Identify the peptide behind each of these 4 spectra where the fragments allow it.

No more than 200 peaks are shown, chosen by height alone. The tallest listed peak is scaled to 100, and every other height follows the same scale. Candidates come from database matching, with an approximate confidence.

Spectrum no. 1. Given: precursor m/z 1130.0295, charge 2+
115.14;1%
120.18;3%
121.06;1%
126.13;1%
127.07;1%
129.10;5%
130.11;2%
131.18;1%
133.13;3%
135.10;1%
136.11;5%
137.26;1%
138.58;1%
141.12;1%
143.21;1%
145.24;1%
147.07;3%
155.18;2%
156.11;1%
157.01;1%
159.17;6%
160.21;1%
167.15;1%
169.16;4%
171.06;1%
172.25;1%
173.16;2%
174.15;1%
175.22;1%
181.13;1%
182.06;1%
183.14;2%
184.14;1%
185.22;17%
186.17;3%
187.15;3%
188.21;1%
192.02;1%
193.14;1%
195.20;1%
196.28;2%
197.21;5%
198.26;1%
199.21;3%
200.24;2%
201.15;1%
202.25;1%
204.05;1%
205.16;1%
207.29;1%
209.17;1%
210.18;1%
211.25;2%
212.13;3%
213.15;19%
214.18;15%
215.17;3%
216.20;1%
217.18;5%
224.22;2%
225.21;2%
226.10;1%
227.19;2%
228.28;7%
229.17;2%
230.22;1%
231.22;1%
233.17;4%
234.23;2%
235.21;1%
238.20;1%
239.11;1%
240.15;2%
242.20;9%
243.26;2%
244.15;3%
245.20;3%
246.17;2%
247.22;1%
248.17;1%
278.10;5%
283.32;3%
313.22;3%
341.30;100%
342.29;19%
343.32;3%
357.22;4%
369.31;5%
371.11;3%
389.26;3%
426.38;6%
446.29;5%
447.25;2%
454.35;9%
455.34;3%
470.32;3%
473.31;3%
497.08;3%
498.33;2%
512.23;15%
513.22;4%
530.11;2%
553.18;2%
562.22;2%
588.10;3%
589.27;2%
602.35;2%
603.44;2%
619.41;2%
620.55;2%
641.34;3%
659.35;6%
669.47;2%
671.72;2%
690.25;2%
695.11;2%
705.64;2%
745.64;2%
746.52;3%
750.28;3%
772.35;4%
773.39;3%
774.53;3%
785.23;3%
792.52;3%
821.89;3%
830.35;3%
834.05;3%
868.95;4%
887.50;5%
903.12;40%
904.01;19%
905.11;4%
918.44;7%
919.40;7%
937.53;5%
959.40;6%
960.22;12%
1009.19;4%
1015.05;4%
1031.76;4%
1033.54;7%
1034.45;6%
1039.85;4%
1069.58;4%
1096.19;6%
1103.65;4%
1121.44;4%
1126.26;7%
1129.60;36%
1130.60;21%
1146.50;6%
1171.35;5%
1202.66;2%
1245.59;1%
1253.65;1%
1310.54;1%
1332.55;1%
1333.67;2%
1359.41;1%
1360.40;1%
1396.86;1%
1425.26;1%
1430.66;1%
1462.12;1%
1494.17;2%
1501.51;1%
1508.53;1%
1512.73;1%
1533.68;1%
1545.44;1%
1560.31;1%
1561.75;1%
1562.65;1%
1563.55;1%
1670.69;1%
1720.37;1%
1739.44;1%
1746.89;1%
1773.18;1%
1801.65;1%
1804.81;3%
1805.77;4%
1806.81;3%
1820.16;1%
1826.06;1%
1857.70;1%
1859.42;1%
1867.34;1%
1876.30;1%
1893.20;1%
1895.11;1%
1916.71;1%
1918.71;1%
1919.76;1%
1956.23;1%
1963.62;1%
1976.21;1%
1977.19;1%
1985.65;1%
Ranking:
  IVQIPFC[+125.0477]GEIDC[+125.0477]EDWIK via the M+1 peak (0.90)
Protein match: Bifunctional glutamate/proline--tRNA ligase (EPRS1, P07814)
Annotation:
mz,ion
147.07,y1
446.29,y3
690.25,y5
918.44,y6
1033.54,y7
1146.50,y8
1804.81,y13
903.12,y13^2
213.15,b2
341.30,b3
454.35,b4
129.10,y1-H2O
242.20,y2-H2O
185.22,a2
313.22,a3
426.38,a4
120.18,immonium F
159.17,immonium W
455.34,b4 M+1

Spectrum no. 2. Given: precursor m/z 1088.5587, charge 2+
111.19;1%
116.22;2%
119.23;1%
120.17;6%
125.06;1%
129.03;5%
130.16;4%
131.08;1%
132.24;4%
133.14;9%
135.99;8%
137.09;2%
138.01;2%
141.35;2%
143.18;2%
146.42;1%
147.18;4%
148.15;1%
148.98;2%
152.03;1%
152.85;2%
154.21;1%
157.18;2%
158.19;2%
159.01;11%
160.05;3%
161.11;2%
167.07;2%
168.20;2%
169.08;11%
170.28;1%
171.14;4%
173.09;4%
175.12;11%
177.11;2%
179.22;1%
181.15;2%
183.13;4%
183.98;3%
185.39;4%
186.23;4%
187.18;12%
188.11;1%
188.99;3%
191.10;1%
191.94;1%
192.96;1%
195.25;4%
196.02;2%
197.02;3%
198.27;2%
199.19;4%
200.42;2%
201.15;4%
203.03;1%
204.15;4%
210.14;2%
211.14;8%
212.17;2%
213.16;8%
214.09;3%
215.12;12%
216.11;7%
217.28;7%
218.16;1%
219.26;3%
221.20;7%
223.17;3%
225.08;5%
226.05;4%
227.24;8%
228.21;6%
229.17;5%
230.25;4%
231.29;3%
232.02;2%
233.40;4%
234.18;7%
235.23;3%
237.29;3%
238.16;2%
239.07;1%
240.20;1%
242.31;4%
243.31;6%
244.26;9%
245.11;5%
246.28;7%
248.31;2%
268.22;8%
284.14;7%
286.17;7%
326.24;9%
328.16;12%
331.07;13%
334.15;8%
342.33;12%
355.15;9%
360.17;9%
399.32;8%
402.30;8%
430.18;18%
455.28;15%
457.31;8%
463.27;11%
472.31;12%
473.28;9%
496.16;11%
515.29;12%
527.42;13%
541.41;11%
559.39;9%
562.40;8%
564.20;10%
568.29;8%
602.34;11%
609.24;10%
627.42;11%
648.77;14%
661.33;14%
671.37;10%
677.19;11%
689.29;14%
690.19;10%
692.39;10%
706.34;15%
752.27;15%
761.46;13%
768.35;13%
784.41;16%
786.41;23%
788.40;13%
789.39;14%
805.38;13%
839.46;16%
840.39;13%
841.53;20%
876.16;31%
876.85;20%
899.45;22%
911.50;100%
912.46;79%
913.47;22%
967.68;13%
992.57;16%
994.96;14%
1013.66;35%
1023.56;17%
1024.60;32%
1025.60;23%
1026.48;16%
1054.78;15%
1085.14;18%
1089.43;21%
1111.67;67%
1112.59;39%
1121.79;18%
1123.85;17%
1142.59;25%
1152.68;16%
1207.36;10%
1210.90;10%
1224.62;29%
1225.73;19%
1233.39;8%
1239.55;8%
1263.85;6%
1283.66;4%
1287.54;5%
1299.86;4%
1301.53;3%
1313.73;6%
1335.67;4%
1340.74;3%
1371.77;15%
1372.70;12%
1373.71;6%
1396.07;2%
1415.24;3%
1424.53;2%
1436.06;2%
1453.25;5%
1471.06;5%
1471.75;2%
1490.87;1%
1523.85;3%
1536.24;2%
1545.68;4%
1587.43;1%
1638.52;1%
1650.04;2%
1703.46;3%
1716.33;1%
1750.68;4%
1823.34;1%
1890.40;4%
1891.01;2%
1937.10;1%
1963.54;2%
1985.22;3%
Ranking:
  YGIENEVFLSLPC[+125.0477]ILNAR (0.90)
Protein match: L-lactate dehydrogenase B chain (LDHB, P07195)
Annotation:
mz,ion
175.12,y1
246.28,y2
360.17,y3
911.50,y7
1024.60,y8
1111.67,y9
1224.62,y10
1371.77,y11
221.20,b2
334.15,b3
463.27,b4
706.34,b6
805.38,b7
1152.68,b10
157.18,y1-H2O
158.19,y1-NH3
342.33,y3-H2O
455.28,y4-H2O
568.29,y5-H2O
559.39,b5-H2O
689.29,b6-NH3
788.40,b7-NH3
120.17,immonium F
1025.60,y8 M+1
1112.59,y9 M+1
1225.73,y10 M+1
1372.70,y11 M+1

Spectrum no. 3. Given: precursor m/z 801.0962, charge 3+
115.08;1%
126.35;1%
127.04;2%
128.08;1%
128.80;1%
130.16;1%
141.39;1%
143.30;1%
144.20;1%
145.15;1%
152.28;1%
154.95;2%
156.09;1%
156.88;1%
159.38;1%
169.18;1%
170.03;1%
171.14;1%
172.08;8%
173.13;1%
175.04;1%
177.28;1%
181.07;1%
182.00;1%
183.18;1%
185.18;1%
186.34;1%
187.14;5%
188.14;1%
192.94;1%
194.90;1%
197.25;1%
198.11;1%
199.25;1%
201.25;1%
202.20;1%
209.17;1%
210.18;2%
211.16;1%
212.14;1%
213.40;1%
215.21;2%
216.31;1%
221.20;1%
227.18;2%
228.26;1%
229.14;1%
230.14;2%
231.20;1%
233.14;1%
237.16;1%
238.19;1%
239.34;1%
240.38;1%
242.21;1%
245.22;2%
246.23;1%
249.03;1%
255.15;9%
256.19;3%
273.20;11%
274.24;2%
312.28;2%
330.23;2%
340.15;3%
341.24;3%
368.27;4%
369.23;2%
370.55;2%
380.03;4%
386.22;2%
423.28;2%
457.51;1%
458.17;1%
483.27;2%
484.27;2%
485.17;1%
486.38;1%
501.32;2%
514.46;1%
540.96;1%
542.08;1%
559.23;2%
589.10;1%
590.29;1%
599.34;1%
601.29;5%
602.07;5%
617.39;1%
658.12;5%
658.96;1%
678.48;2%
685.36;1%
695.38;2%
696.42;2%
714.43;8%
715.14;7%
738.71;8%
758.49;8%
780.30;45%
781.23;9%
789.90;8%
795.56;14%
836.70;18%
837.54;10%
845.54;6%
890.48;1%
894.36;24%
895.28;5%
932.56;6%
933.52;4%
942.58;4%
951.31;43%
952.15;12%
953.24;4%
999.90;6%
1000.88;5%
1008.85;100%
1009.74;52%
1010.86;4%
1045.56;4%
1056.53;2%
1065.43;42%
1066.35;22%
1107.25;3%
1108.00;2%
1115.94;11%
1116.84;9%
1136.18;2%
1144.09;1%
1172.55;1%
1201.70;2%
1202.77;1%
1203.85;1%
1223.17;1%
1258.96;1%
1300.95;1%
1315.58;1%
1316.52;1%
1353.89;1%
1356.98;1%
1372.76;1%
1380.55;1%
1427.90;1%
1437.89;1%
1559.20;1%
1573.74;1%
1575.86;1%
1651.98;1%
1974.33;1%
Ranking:
  TIPM(+15.99)SAIITQAGATGVTSSPGIKSP (0.60)
  TIPMSAIITQAGATGVTSSP(+15.99)GIKSP (0.05)
Same sequence; the site is what is uncertain.
Annotation for the first candidate:
mz,ion
780.30,y17^2
836.70,y18^2
1045.56,y22^2
215.21,b2
312.28,b3
951.31,b20^2
483.27,y5-H2O
187.14,a2

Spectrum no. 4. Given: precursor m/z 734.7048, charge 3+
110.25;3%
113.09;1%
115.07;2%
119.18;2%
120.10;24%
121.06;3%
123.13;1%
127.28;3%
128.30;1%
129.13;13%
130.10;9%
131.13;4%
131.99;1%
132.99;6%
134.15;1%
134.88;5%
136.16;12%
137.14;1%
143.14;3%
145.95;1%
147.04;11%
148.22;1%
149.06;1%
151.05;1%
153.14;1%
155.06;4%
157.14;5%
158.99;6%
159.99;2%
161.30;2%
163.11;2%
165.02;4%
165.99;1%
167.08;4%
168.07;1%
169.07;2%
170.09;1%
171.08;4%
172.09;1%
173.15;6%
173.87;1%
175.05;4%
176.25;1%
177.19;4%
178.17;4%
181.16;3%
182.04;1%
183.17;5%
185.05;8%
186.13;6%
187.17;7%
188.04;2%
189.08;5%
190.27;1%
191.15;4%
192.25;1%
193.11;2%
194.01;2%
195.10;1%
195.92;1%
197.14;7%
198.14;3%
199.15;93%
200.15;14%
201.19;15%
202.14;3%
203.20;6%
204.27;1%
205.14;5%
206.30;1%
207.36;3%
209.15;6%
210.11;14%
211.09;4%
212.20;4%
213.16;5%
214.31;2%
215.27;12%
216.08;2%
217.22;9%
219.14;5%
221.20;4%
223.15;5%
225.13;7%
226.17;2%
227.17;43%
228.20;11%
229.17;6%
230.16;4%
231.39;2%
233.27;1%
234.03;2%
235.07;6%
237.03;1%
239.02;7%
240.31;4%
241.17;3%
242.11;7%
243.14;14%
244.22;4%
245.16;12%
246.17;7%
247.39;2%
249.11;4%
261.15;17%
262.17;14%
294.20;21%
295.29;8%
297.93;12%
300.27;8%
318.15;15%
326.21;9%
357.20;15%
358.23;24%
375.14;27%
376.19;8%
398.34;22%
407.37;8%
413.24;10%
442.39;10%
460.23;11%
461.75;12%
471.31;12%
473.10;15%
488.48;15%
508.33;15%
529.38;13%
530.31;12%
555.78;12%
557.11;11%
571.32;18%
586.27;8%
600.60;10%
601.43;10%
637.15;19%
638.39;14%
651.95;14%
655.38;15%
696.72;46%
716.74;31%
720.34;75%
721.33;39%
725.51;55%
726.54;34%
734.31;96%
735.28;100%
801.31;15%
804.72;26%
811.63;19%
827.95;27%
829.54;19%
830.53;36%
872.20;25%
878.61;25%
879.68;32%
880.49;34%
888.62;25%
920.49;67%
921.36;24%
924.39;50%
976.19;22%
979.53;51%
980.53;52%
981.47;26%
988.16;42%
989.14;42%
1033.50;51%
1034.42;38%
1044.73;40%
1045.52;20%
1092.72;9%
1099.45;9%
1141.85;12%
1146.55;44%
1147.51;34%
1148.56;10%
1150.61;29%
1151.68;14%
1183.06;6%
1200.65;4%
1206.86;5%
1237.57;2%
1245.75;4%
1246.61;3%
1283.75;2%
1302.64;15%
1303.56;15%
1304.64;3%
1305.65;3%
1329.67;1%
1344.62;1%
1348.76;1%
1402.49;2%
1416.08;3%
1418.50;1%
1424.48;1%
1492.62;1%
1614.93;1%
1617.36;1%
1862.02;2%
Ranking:
  ILEDLDSLGVLIC[+125.0477]YMHNK via the M+1 peak (0.90)
Protein match: Acyl-coenzyme A thioesterase 9, mitochondrial (ACOT9, Q9Y305)
Annotation:
mz,ion
147.04,y1
261.15,y2
398.34,y3
529.38,y4
920.49,y6
1033.50,y7
1146.55,y8
1245.75,y9
1302.64,y10
651.95,y10^2
988.16,y16^2
1044.73,y17^2
696.72,y17^3
227.17,b2
471.31,b4
129.13,y1-H2O
243.14,y2-H2O
209.15,b2-H2O
827.95,b14-H2O^2
199.15,a2
110.25,immonium H
136.16,immonium Y
921.36,y6 M+1
1034.42,y7 M+1
1147.51,y8 M+1
1246.61,y9 M+1

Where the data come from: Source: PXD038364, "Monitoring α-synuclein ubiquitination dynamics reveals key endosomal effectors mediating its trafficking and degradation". The specimen is from Homo sapiens. Enzyme used for proteolysis: trypsin. Expect fragment mass errors of up to 0.5 m/z.